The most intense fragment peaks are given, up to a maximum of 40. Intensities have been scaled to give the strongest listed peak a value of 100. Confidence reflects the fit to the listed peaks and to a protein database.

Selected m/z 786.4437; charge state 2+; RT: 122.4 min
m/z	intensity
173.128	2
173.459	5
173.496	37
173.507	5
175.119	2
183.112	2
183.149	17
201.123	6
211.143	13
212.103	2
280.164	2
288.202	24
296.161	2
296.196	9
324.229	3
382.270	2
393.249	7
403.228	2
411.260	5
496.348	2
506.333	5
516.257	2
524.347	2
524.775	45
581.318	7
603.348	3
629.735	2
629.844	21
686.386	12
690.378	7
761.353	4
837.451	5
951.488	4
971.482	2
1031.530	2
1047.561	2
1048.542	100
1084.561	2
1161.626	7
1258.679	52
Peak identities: a2 173.13, y1 175.12, b2-H2O 183.11, internal LP-CO 183.15, b2 201.12, internal LP 211.14, internal PN 212.10, y2 288.20, b3-H2O 296.20, internal LPL 324.23, b4-H2O 393.25, y3 403.23, b4 411.26, a5 496.35, b5-H2O 506.33, y9-NH3++ 516.26, b5 524.35, y9++ 524.78, y10++ 581.32, y5 603.35, y11++ 629.84, y12++ 686.39, y6 690.38, y7 837.45, y8 951.49, y9 1048.54, y10 1161.63, y11 1258.68
Shortlist:
* ISLPLPNFSSLN[+0.9840]LR, probability 99%
Formula: C72H118N18O21
Error: +0.6 ppm
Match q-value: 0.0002

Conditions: Material from Sus scrofa was analysed. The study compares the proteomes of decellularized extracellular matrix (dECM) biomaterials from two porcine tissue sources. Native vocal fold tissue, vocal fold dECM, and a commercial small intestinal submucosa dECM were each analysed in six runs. Sample details: material: small intestinal submucosa; treatment: decellularized (commercial). Proteins were digested with trypsin. Instrument: Orbitrap Fusion.